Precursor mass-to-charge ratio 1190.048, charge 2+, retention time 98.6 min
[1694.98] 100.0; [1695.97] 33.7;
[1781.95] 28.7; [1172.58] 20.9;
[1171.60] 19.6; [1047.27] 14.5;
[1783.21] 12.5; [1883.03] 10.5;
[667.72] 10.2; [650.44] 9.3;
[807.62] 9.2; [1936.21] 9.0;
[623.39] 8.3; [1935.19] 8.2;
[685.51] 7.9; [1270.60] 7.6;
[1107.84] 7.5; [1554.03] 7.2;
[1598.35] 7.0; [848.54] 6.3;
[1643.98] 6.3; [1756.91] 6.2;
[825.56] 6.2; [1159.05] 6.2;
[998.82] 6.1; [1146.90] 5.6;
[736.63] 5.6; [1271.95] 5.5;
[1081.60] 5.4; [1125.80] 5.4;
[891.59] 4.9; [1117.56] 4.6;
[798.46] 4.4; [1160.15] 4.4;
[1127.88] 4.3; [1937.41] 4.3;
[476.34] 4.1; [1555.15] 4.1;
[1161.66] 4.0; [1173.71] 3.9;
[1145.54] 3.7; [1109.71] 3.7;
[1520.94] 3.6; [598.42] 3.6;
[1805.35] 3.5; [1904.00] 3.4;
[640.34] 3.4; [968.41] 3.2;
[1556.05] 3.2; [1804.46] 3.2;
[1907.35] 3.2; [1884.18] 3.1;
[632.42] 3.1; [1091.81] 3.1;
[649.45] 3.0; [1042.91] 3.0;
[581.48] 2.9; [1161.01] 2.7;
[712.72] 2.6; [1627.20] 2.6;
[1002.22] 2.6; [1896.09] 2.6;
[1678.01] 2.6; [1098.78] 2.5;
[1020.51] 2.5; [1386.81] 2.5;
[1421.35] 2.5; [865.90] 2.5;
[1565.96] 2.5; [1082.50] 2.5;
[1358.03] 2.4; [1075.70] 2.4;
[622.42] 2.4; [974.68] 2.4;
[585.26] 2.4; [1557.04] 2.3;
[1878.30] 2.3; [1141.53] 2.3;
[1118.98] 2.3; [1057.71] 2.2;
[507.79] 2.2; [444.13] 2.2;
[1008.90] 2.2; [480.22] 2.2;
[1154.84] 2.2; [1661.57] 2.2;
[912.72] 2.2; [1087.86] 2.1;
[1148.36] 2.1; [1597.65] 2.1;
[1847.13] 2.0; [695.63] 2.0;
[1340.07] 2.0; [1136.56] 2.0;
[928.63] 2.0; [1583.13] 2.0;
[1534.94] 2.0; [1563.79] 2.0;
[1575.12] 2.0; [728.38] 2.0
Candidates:
1) DGNPLTSPPTEYNWALFWDR [tentative, 60%]
2) DGNPLTSPPTEYNWAIFWDR [doubtful, 35%]
I/L variants: identical fragment masses.
Precursor neutral mass: 2378.081 Da
Fragment matches (best match): y3 = 476.34, y4 = 623.39, y5 = 736.63, y6 = 807.62, y8 = 1107.84, y13 = 1694.98, y14 = 1781.95, y15 = 1883.03, y17^2 = 1047.27, b6 = 598.42, b7 = 685.51, b11 = 1109.71, b13 = 1386.81, b15 = 1643.98, b16 = 1756.91, b17 = 1904.00, y13-NH3 = 1678.01, b5-NH3 = 480.22, b6-NH3 = 581.48, y13+i = 1695.97, y15+i = 1884.18

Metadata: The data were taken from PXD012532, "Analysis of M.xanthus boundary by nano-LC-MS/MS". The sample derives from Myxococcus xanthus DK 1622. The sample: strain: DK1622; material: colony cells from interaction zone; medium: CTT agar (1.5%); pairing: wild type with wild type (non-boundary); genotype: wild type. Digestion enzyme: trypsin. Which instrument and fragmentation? LTQ Orbitrap Velos and CID. Fragment masses are of low resolution, good to about 0.5 m/z.